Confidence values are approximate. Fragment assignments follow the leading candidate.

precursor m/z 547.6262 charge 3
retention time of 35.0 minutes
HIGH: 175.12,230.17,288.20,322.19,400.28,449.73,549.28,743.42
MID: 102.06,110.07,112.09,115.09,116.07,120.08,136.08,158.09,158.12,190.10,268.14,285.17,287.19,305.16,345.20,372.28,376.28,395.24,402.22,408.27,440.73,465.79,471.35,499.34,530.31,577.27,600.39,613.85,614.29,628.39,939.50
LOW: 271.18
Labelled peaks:
175.12 → y1 +R
322.19 → y2 +F
614.29 → y4 +YE
449.73 → y6++ +QR
287.19 → b1 +[+229.1629]-G
400.28 → b2 +L
499.34 → b3 +V
628.39 → b4 +E
743.42 → b5 +D
158.09 → y1-NH3
305.16 → y2-NH3
440.73 → y6-H2O++
372.28 → a2
471.35 → a3
600.39 → a4
285.17 → int(QR)
577.27 → int(QRYE)
102.06 → immonium E
112.09 → immonium R-NH3
120.08 → immonium F
136.08 → immonium Y
230.17 → intact tag
First choice: [+229.1629]-GLVEDQRYEFR, confident, 99%
PTMs: a TMT 6/10/11-plex tag on the N-terminus | Molecular formula: C70[13C]4H114N19[15N]O22 | Monoisotopic mass: 1639.8521 Da | Share of listed intensity explained: 70% | Bond coverage: 8 of 10 | Protein's organism: Mus musculus | Specificity: one end was not made by the enzyme | Order taken from the database: Q6-R7, Y8-E9

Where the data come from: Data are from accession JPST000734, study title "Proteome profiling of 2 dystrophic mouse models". The sample comes from Mus musculus. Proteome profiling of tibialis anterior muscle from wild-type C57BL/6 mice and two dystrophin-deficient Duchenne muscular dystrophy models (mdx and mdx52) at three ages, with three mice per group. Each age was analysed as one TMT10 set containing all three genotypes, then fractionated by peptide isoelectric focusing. Sample conditions: strain: C57BL/6 background; material: tibialis anterior muscle; health: mixed: healthy and Duchenne muscular dystrophy models; time: 16 weeks of age; multiplexed genotypes: wild type, mdx, mdx52 (3 mice each); fraction: IEF fraction 57. Proteins were proteolysed with trypsin. Peptides were fragmented with HCD and the spectra were recorded on Q Exactive.